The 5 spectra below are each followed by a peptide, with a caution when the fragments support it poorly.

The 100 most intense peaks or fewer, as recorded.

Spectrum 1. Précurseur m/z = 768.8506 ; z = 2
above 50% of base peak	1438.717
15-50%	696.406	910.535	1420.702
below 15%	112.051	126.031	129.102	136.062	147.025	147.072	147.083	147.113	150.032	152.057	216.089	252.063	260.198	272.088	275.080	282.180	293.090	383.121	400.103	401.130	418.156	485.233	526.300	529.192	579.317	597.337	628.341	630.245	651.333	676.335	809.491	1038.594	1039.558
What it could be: {"DS[+79.9663]SEQTIVAHEIK": "50%", "DSS[+79.9663]EQTIVAHEIK": "45%"}
Too few site-determining ions to place the modification firmly.
What each peak is under the best match:
  147.11 y1
  260.20 y2
  526.30 y4
  597.34 y5
  696.41 y6
  809.49 y7
  910.54 y8
  1038.59 y9
  129.10 y1-18
  272.09 b3-98
  401.13 b4-98
  529.19 b5-98
  630.25 b6-98

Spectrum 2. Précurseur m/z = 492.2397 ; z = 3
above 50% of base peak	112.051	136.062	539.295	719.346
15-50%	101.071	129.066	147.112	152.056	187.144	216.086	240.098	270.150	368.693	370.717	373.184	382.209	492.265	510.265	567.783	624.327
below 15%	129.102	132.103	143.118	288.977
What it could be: {"QQGLTIQS[+79.9663]PGTHK": "90%"}
Chemical formula: C59H100N19O23P | Residues the ladder does not order: Q1-S8, P9-H12
What each peak is:
  147.11 y1
  539.30 y5
  270.15 y5^2
  129.10 y1-18
  368.69 y7-98^2
  240.10 b2-17
  510.27 b5-18
  624.33 b6-17
  101.07 a1

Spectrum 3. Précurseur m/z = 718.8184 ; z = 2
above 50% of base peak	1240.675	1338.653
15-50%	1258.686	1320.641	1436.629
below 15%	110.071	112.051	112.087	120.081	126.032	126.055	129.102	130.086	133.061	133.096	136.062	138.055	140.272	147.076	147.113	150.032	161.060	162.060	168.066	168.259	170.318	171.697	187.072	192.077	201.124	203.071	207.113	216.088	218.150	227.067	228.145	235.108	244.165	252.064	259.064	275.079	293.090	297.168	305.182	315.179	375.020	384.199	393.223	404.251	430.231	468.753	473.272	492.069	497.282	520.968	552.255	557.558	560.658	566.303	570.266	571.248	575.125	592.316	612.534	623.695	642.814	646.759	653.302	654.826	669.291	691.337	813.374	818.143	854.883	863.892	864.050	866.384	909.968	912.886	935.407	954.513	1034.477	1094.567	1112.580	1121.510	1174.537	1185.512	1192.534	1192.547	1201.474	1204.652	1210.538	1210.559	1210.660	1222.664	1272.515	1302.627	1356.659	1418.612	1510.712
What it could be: {"RAS[+79.9663]SLRDS[+79.9663]VSAK": "45%", "RASS[+79.9663]LRDS[+79.9663]VSAK": "40%"}
Too few site-determining ions to place the modification firmly.
What each peak is under the best match:
  147.11 y1
  218.15 y2
  305.18 y3
  404.25 y4
  571.25 y5
  228.15 b2
  866.38 b7
  129.10 y1-18
  130.09 y1-17
  201.12 y2-17
  473.27 y5-98
  297.17 b3-98
  384.20 b4-98
  497.28 b5-98
  935.41 b8-98
  1034.48 b9-98
  1121.51 b10-98
  1201.47 b10-18
  1192.55 b11-98
  1272.52 b11-18
  1436.63 p
  112.09 immonium R-17

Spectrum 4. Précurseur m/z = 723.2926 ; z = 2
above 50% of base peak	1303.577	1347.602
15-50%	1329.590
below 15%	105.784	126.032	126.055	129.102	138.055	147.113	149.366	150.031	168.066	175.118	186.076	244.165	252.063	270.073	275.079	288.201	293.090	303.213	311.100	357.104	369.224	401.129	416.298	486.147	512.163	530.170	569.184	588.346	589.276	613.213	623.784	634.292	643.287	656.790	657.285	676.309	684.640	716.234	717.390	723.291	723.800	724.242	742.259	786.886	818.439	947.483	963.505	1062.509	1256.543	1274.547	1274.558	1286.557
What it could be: {"TS[+79.9663]DDETEGDLRK": "80%", "T[+79.9663]SDDETEGDLRK": "10%"}
Too few site-determining ions to place the modification firmly.
What each peak is under the best match:
  147.11 y1
  303.21 y2
  416.30 y3
  588.35 y5
  717.39 y6
  818.44 y7
  947.48 y8
  1062.51 y9
  589.28 y10^2
  129.10 y1-18
  623.78 y11-98^2
  401.13 b4-98
  530.17 b5-98
  723.29 p^2

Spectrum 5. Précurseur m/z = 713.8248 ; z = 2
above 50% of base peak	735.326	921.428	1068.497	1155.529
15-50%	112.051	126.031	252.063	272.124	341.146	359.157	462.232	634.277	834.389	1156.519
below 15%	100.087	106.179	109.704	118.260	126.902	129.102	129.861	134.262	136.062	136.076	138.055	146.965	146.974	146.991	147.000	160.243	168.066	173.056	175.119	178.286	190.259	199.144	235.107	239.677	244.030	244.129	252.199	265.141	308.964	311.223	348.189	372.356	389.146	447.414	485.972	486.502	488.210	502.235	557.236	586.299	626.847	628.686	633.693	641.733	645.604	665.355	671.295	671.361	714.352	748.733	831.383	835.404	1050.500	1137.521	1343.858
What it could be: {"DGVSFSVTGDNGSGK": "99%"}
Chemical formula: C58H91N17O25 | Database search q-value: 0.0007 | Residues the ladder does not order: D1-G2, G9-D10, G12-K15
What each peak is:
  348.19 y4
  462.23 y5
  634.28 y7
  735.33 y8
  834.39 y9
  921.43 y10
  1068.50 y11
  1155.53 y12
  173.06 b2
  272.12 b3
  359.16 b4
  129.10 y1-18
  1137.52 y12-18
  341.15 b4-18
  488.21 b5-18
  244.13 a3
  235.11 internal SF

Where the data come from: The origin of the sample is Exaiptasia diaphana. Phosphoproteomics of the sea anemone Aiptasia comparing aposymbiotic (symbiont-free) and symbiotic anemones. The protein sample was treated with trypsin for digestion. The software merged each recognised isotope cluster into one peak at charge 1.